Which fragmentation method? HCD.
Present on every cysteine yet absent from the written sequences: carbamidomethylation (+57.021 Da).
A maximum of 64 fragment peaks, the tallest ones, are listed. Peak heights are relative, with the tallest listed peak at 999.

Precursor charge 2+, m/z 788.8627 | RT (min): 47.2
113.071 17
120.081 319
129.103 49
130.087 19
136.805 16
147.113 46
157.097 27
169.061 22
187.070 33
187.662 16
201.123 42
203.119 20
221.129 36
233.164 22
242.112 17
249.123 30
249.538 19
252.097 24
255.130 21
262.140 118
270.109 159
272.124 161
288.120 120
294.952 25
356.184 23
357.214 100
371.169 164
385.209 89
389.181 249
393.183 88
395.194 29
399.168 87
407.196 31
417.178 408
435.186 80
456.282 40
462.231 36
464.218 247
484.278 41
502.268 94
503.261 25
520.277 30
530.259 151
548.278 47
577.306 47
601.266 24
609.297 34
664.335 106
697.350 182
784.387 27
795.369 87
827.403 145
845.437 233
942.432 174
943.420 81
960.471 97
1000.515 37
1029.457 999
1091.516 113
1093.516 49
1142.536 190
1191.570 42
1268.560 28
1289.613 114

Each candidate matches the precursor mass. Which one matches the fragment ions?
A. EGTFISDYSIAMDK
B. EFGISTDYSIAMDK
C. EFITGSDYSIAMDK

EGTFISDYSIAMDK (A). b and y ions matched: 15 for A, 8 for B and 10 for C.

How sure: 0.99
Peak annotations: 120.081 [imm F] | 129.103 [y1-H2O] | 130.087 [y1-NH3] | 147.113 [y1] | 169.061 [b2-H2O] | 187.070 [b2] | 201.123 [internal-IS] | 221.129 [internal-TF-CO] | 249.123 [internal-TF] | 262.140 [y2] | 270.109 [b3-H2O] | 288.120 [b3] | 393.183 [y3] | 407.196 [a4] | 417.178 [b4-H2O] | 435.186 [b4] | 464.218 [y4] | 520.277 [a5] | 530.259 [b5-H2O] | 548.278 [b5] | 577.306 [y5] | 664.335 [y6] | 827.403 [y7] | 942.432 [y8] | 1029.457 [y9] | 1142.536 [y10] | 1289.613 [y11]